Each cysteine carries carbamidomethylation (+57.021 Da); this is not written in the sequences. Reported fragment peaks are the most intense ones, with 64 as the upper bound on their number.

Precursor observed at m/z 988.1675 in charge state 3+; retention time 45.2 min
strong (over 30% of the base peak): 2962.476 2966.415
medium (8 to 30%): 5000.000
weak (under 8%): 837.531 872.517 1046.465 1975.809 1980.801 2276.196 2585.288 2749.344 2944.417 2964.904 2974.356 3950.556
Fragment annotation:
- y8, 872.52
- y20, 2276.20
- y23 +GHD, 2585.29
- p, 2962.48
Sequences that fit:
* TLYGHDGELTYVSCHQTKPLVITSSR, probability 60%

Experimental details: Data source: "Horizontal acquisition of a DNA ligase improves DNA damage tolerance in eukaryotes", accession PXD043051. Source species: Adineta vaga. Proteins were proteolysed with trypsin. Instrument = timsTOF Pro.